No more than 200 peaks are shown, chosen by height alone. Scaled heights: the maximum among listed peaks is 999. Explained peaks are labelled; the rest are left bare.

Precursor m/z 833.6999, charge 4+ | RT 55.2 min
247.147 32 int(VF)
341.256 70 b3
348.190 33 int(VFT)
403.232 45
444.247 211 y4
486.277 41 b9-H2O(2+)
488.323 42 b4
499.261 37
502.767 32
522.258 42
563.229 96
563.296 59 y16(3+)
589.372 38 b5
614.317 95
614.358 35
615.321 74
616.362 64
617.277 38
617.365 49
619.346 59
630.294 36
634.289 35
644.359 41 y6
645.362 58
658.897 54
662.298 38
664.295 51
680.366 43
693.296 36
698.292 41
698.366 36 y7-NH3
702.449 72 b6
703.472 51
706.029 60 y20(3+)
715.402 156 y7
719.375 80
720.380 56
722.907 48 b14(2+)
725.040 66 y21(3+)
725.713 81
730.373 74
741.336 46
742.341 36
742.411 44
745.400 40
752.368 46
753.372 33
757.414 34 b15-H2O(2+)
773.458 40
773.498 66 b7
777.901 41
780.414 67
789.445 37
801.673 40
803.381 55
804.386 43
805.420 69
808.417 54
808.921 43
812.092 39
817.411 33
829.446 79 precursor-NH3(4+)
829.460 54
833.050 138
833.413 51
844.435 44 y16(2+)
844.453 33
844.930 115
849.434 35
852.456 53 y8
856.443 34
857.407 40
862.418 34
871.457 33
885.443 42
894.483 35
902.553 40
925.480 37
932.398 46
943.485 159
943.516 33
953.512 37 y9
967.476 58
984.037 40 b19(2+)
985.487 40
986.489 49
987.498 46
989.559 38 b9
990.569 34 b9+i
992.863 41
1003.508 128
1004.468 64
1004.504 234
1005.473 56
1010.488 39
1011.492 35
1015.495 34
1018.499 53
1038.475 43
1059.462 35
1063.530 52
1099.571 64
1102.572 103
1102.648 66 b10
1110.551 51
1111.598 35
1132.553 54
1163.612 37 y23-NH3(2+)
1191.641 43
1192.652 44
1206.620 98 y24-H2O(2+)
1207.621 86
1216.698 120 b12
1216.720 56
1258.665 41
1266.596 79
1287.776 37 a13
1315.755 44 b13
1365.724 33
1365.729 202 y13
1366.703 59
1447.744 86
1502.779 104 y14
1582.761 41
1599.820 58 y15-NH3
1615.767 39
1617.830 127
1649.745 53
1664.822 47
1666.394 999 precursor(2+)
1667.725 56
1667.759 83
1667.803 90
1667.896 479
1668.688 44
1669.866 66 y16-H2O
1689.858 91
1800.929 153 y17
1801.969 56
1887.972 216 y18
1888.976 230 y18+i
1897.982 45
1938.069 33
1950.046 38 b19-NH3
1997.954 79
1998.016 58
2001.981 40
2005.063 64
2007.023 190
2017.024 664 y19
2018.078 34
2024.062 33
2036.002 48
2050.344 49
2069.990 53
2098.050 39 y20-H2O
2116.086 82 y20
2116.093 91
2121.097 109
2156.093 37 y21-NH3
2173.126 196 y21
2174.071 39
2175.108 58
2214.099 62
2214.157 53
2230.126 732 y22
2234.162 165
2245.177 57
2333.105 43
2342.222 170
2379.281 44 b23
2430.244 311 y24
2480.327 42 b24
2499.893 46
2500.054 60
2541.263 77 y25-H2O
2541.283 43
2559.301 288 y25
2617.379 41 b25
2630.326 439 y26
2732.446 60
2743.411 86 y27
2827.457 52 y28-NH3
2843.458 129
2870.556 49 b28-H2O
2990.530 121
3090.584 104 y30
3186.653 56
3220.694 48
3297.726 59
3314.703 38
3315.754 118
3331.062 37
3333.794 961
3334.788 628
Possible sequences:
1. LKVFTLAESLGGVESLANHPALMTHASIPAEK [very high]
Formula: C149H243N39O45S; Error: +1.8 ppm; Backbone bonds with an ion: 22 of 31; Measured neutral mass: 3330.770 Da; Residues the ladder does not order: L1-K2, A17-N18, P20-M23, S27-I28, P29-K32

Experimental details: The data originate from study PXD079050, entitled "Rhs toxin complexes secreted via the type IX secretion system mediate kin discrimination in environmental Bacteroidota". The sample was taken from Chryseobacterium nematophagum. The proteins were cleaved with trypsin. Acquired on timsTOF HT.